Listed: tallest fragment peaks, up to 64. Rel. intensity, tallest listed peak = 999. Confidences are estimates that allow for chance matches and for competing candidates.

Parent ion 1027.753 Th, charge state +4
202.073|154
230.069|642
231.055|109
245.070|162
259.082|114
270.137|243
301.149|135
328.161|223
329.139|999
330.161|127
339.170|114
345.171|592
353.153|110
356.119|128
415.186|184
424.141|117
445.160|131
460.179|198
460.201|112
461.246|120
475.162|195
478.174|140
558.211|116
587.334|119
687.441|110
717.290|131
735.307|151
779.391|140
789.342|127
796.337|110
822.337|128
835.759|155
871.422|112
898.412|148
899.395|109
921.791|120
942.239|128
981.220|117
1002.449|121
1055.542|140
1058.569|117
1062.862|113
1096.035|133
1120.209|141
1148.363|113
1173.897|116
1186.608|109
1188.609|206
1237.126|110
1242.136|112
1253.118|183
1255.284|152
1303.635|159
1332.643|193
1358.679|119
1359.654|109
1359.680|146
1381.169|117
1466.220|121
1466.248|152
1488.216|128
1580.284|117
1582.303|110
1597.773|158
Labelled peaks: {"y4": 345.171, "y5 +D": 460.201, "y8 +SST": 735.307, "y9 +S": 822.337, "b3 +DNV": 329.139, "b4 +M": 460.179, "b7 +ITD": 789.342, "b25++": 1381.169, "b27++ +AV": 1466.220, "b35+++": 1255.284, "y8-H2O": 717.290, "y22-H2O++": 1096.035, "a3": 301.149, "int ITD": 330.161, "int TDEE": 475.162}
Best candidate: DNVMITDEEEIKATNPVATERFGTVAVNLQSSSTDPATG (low, 60%); none of these (low, 40%)
Precursor neutral mass: 4106.983 Da

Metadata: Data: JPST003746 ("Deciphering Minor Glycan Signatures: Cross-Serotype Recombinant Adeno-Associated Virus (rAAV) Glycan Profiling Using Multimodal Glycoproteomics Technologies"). Sample details: organism: adeno-associated virus (recombinant vector); material: purified recombinant AAV vector preparation. Peptides were produced with Asp-N as the protease. The mass spectrometer was timsTOF fleX MALDI-2.